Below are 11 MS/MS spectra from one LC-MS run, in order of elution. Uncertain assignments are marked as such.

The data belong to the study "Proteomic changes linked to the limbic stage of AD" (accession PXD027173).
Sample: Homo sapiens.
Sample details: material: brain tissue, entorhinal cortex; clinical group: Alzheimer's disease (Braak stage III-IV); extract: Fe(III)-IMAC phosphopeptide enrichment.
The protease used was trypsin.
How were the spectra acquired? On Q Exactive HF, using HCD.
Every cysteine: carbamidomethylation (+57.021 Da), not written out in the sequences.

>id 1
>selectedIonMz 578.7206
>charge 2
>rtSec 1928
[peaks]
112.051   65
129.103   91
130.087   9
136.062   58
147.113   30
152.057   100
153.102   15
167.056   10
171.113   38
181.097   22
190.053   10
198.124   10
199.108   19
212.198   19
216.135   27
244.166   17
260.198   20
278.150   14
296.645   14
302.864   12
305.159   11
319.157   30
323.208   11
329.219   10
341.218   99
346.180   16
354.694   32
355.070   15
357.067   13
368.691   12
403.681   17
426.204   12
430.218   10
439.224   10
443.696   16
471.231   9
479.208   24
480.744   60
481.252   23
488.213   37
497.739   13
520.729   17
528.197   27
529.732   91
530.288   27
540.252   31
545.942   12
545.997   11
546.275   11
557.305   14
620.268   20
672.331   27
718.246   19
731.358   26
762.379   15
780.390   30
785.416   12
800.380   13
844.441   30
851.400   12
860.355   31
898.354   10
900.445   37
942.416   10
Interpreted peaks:
y1-18 129.103
y1-17 130.087
y1 147.113
b2-98 181.097
y2 244.166
b3-98 278.150
y3-18 323.208
y3 341.218
y9-98^2 439.224
y9-18^2 479.208
y9^2 488.213
parent-98^2 529.732
b7-98 718.246
y8-98 780.390
y8-18 860.355
Best hit: T[Phospho]PPS[Phospho]SGEPPK [0.50] / T[Phospho]PPSS[Phospho]GEPPK [0.45] / TPPS[Phospho]S[Phospho]GEPPK [0.05]
The peaks do not settle the modification site.

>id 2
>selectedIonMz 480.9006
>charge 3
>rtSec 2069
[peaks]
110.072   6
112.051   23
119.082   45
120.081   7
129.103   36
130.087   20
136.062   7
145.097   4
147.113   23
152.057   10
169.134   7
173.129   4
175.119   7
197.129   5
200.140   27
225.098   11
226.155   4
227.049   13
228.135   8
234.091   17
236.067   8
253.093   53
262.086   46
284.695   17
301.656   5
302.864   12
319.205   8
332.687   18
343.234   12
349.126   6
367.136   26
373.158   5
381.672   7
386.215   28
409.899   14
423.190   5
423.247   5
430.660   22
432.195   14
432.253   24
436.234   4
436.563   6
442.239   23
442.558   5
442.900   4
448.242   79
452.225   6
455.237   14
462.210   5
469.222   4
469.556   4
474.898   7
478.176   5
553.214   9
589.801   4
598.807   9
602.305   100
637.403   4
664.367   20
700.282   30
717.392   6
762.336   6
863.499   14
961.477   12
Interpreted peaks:
imm H 110.072
y1-18 129.103
y1-17 130.087
y1 147.113
a2 225.098
b2 253.093
y5^2 284.695
y6-98^2 319.205
y3 343.234
b3-18 349.126
b3 367.136
y8-98^2 432.253
y11^3 442.558
parent-98^3 448.242
b4-18 462.210
parent-18^3 474.898
b11-98^2 598.807
y6-98 637.403
y8-98 863.499
y8 961.477
Best hit: DHNIPES[Phospho]PKPVK [0.99]

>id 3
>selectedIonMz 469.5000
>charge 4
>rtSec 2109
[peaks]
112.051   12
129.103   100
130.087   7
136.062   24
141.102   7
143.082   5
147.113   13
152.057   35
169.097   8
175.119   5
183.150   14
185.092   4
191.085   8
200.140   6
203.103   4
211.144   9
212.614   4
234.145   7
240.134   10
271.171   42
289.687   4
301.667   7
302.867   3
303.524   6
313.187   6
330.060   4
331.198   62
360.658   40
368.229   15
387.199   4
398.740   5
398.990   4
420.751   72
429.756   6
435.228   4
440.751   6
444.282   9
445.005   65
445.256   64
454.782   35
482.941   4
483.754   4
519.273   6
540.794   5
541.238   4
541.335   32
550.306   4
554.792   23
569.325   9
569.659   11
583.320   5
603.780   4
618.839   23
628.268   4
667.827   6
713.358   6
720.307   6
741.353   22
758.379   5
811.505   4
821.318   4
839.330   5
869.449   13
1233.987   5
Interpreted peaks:
y1-18 129.103
y1-17 130.087
int PA-28 141.102
int AA 143.082
y1 147.113
int PA 169.097
int PL-28 183.150
int PS 185.092
int AK 200.140
int PL 211.144
y2 234.145
int PAA 240.134
y5^2 271.171
y9^3 303.524
y3-18 313.187
y3 331.198
int KPAA 368.229
b8-98^2 435.228
y4 444.282
parent-98^4 445.005
parent-98^4 M+1 445.256
y9^2 454.782
b9-98^2 483.754
b10-98^2 519.273
b5-98 541.238
y5 541.335
b11-98^2 554.792
b11^2 603.780
b12-98^2 618.839
b6-98 628.268
b12^2 667.827
b7-98 741.353
y8 811.505
b7-18 821.318
b7 839.330
b8-98 869.449
Best hit: ADS[Phospho]RESLKPAAKPLPSK [0.80] / ADSRES[Phospho]LKPAAKPLPSK [0.15]
The peaks do not settle the modification site.

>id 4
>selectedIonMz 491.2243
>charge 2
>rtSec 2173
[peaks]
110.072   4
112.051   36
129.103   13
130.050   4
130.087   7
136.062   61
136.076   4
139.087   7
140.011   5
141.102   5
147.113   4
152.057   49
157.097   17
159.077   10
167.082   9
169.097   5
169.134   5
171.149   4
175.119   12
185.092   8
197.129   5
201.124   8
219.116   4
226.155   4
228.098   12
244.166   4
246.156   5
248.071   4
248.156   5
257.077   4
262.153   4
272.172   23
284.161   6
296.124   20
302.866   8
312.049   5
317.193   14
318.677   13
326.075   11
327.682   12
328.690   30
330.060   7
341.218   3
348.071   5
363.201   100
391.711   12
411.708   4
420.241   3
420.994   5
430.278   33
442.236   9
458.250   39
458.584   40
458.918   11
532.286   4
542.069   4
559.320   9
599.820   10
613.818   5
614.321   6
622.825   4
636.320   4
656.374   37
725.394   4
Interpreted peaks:
b2 159.077
y1 175.119
b3-98 228.098
y2 246.156
y3 317.193
b3 326.075
y6^2 328.690
y7-98^2 363.201
y8-98^2 391.711
y4 430.278
parent-98^2 442.236
y5 559.320
y6 656.374
y7-98 725.394
Best hit: TGS[Phospho]PELAAR [0.99]

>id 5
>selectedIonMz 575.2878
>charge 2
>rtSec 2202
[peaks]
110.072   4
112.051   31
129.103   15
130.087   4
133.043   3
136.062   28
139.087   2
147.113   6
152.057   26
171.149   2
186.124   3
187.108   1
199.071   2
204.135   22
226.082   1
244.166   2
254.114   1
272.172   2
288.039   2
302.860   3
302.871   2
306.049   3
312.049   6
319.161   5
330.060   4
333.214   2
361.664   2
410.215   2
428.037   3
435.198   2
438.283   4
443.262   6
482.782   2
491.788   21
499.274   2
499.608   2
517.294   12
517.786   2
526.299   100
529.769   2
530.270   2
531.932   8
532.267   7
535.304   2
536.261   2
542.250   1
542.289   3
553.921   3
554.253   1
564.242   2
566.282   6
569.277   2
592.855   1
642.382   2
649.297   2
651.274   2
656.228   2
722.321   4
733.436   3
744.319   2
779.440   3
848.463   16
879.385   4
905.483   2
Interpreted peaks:
y1-18 129.103
y1-17 130.087
y1 147.113
y2-18 186.124
y2-17 187.108
y2 204.135
b3-98 254.114
y3 319.161
b4-98 410.215
y8^2 443.262
y9-18^2 482.782
y9^2 491.788
parent-98^2 526.299
parent-18^2 566.282
y6 642.382
b7-98 733.436
b8-98 848.463
b9-98 905.483
Best hit: S[Phospho]PSRPILDGK [0.98]

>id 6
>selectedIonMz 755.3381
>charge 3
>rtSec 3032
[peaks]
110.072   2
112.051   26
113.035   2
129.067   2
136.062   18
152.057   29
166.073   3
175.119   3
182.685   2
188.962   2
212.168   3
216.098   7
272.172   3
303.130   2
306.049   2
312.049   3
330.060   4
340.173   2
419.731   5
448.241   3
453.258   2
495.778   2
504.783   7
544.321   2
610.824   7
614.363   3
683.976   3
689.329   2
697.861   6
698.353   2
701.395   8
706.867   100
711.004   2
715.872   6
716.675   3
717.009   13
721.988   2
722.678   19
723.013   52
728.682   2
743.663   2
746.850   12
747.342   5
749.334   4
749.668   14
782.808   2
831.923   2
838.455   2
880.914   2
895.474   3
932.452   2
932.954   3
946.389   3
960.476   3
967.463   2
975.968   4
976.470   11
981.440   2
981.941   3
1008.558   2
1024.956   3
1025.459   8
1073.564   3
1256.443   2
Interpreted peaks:
imm H 110.072
y1 175.119
b2 216.098
y2 272.172
b3 303.130
y7^2 419.731
y8^2 448.241
y9-18^2 495.778
y9^2 504.783
y11^2 610.824
y5 614.363
y6 701.395
parent-98^3 722.678
parent-18^3 749.334
parent-17^3 749.668
y7 838.455
y8 895.474
y17-98^2 932.452
y17-98^2 M+1 932.954
b9-98 946.389
y18-98^2 975.968
y17^2 981.440
y17^2 M+1 981.941
y9 1008.558
y18^2 1024.956
b11 1256.443
Best hit: TNSSDSERS[Phospho]PDLGHSTQIPR [0.55] / TNSS[Phospho]DSERSPDLGHSTQIPR [0.30] / TNSSDS[Phospho]ERSPDLGHSTQIPR [0.10]
The peaks do not settle the modification site.

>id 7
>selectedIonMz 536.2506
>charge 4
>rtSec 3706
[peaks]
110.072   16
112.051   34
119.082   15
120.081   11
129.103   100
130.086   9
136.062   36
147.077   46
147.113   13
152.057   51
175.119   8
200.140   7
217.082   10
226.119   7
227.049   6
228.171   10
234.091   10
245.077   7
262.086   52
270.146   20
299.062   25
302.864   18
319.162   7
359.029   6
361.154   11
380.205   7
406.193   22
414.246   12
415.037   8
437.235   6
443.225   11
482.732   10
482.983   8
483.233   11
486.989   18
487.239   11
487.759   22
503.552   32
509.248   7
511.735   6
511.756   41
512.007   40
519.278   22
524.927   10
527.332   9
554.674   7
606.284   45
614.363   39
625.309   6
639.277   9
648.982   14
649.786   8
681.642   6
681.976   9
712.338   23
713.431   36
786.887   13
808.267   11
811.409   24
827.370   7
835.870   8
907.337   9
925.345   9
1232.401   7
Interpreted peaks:
imm H 110.072
imm F 120.081
y1-18 129.103
y1-17 130.086
y1 147.113
b2 228.171
y3 319.162
y4 406.193
y9^2 443.225
parent-98^4 511.756
parent-98^4 M+1 512.007
y5 519.278
y18^3 681.642
y18^3 M+1 681.976
y15-98^2 786.887
y15-17^2 827.370
y15^2 835.870
Best hit: VKDEFS[Phospho]VDKEASAHISGDK [0.65] / VKDEFSVDKEAS[Phospho]AHISGDK [0.25]
The peaks do not settle the modification site.

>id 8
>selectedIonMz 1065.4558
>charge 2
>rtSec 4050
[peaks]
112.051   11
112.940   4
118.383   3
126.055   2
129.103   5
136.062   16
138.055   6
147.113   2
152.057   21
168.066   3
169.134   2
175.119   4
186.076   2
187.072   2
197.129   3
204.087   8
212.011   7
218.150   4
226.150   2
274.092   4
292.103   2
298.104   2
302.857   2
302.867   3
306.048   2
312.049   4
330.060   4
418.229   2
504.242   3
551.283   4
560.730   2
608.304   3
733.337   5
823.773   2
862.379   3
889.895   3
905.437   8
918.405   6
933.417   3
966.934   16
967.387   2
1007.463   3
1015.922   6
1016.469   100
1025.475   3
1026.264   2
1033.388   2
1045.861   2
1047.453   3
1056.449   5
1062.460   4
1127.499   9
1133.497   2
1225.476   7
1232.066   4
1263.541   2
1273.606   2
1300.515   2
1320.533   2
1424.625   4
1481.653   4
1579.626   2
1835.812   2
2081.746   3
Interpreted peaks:
a2 169.134
y1 175.119
int EG 187.072
b2 197.129
y4 504.242
b6 551.283
b7 608.304
y18-98^2 889.895
b10 905.437
y19-98^2 918.405
y20-98^2 966.934
y19^2 967.387
y20^2 1015.922
parent-98^2 1016.469
parent-18^2 1056.449
y11-98 1127.499
y11 1225.476
b14 1273.606
y14-98 1424.625
y15-98 1481.653
y15 1579.626
y19-98 1835.812
Best hit: VPGPAEGPAEPAAEAS[Phospho]DEAER [0.90]

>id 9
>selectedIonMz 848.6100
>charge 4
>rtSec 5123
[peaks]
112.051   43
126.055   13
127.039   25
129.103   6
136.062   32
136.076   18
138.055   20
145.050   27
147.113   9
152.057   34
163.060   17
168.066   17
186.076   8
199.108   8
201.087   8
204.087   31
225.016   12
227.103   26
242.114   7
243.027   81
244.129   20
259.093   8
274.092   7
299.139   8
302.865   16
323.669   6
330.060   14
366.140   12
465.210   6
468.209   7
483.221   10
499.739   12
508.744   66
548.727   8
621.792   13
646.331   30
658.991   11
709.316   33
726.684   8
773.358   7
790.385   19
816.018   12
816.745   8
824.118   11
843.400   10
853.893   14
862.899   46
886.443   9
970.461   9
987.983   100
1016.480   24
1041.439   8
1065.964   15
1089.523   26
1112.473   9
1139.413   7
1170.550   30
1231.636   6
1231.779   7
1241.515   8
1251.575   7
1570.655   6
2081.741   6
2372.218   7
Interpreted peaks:
y2-17 227.103
int PGS 242.114
y2 244.129
y6^2 323.669
int PEGSP 468.209
int PGSGPS 483.221
y10-18^2 499.739
y10^2 508.744
y12^2 621.792
y6 646.331
y8-17 773.358
y8 790.385
parent-98^4 824.118
y18-18^2 853.893
y18^2 862.899
y10 1016.480
b10-98 1041.439
b11-98 1112.473
b10 1139.413
b12-98 1241.515
Best hit: LEEGVAS[Phospho]DEEAEEAQPGSGPSPEPEGSPPAHPQ [0.90]

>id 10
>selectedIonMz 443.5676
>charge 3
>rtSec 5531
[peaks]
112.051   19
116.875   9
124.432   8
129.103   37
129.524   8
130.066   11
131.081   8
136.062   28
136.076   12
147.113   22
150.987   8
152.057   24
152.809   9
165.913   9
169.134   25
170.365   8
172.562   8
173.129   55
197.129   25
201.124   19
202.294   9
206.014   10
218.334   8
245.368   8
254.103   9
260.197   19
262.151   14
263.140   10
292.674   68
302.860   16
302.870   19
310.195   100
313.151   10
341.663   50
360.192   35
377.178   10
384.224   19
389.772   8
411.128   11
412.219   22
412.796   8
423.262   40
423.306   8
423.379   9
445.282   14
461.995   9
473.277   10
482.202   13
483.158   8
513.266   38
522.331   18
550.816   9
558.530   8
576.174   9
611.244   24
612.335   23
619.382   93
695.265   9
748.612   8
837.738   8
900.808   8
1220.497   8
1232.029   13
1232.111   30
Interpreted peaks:
y1-18 129.103
imm Y 136.076
y1 147.113
a2 173.129
b2 201.124
y2 260.197
y5^2 310.195
int PVY 360.192
int KS[Phospho]D 411.128
y3 423.262
int PVYL 473.277
b5-98 513.266
y4 522.331
b5 611.244
b6-98 612.335
y5 619.382
Best hit: SIKS[Phospho]DVPVYLK [0.90] / S[Phospho]IKSDVPVYLK [0.05]
The peaks do not settle the modification site.

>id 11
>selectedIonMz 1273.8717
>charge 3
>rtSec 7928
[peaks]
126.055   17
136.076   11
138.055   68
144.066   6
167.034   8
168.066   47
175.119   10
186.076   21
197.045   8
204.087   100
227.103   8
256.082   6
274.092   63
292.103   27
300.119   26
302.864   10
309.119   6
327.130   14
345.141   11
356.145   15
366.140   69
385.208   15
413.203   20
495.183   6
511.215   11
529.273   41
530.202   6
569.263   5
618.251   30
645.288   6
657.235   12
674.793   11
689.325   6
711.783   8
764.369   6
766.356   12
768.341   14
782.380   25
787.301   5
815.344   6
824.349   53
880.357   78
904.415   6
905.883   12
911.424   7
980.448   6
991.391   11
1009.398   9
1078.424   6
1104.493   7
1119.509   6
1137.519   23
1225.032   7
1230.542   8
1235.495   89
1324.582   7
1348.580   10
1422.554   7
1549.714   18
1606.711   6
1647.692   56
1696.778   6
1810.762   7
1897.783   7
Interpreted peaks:
imm Y 136.076
y1 175.119
int PE 227.103
int PSD 300.119
b3-18 327.130
b3 345.141
int PEE 356.145
int PSDL 413.203
b5-98 511.215
y4 529.273
int PS[Phospho]PPA 530.202
y10-98^2 569.263
y10^2 618.251
y11^2 674.793
y7-98 782.380
y14-18^2 815.344
y14^2 824.349
y7 880.357
b9-98 904.415
y15^2 905.883
y8-98 911.424
y8-18 991.391
y8 1009.398
b11-98 1104.493
y10-98 1137.519
y10 1235.495
b13-98 1324.582
y11 1348.580
b13 1422.554
y14-98 1549.714
y14 1647.692
b17-98 1696.778
y15 1810.762
y16 1897.783
Best hit: ESQPS[Phospho]PPAQEAGYSTLAQSYPSDLPEEPSS[Phospho]PQER [0.60] / ESQPS[Phospho]PPAQEAGYSTLAQSYPSDLPEEPS[Phospho]SPQER [0.10] / ESQPSPPAQEAGY[Phospho]STLAQSYPSDLPEEPSS[Phospho]PQER [0.05] / anything else [0.25]
The peaks do not settle the modification site.